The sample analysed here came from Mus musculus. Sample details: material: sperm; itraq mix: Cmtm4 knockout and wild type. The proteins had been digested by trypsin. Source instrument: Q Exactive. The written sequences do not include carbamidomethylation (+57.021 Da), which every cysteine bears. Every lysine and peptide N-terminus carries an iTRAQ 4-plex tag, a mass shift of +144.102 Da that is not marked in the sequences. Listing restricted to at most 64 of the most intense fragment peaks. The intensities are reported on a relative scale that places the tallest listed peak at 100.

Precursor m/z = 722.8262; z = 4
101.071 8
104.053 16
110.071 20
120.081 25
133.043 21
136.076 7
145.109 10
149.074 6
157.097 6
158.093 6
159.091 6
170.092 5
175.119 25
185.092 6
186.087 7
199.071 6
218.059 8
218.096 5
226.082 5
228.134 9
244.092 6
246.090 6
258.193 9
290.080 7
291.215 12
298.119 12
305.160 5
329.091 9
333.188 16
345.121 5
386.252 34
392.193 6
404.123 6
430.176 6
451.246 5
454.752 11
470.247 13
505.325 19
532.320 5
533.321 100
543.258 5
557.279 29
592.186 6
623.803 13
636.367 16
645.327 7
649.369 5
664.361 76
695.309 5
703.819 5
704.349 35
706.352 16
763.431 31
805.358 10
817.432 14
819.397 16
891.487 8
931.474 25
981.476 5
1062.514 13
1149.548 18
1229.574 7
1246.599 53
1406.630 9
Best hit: LQFMVQGCENMCPSMNLFSHGTR
ID confidence: firm, 99%
Could also be: none
PTMs: only the fixed ones; Chemical formula: C118[13C]3H190N35[15N]O36S5; Monoisotopic mass: 2887.2818 Da; Precursor mass error: -2.1 ppm; Intensity explained: 83%; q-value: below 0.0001; Protein match: Acrosomal protein SP-10 (Acrv1, P50289); Position in protein: 224-246; Organism: Mus musculus; Precursor neutral mass: 2887.276 Da; Order not fixed by the main ion series: G7-M11, G21-T22
Peak labels:
101.071 8 Imm-Q
104.053 16 Imm-M
110.071 20 Imm-H
120.081 25 Imm-F
133.043 21 Imm-C(cam)
136.076 7 n/a
145.109 10 intact tag
149.074 6 n/a
157.097 6 PS-CO internal
158.093 6 y1-NH3
159.091 6 n/a
170.092 5 n/a
175.119 25 y1
185.092 6 PS internal
186.087 7 QG internal
199.071 6 n/a
218.059 8 GC internal
218.096 5 NM-CO internal
226.082 5 EN-H2O internal
228.134 9 VQ internal
244.092 6 EN internal
246.090 6 NM internal
258.193 9 b1
290.080 7 CE internal
291.215 12 n/a
298.119 12 n/a
305.160 5 n/a
329.091 9 n/a
333.188 16 y3
345.121 5 CPS internal
386.252 34 b2
392.193 6 n/a
404.123 6 CEN internal
430.176 6 PSMN internal
451.246 5 n/a
454.752 11 n/a
470.247 13 y4
505.325 19 a3
532.320 5 n/a
533.321 100 b3
543.258 5 PSMNL internal
557.279 29 y5
592.186 6 n/a
623.803 13 y11^2+
636.367 16 a4
645.327 7 n/a
649.369 5 n/a
664.361 76 b4
695.309 5 y12-NH3^2+
703.819 5 y12^2+
704.349 35 y6
706.352 16 n/a
763.431 31 b5
805.358 10 n/a
817.432 14 y7
819.397 16 n/a
891.487 8 b6
931.474 25 y8
981.476 5 n/a
1062.514 13 y9
1149.548 18 y10
1229.574 7 y11-NH3
1246.599 53 y11
1406.630 9 y12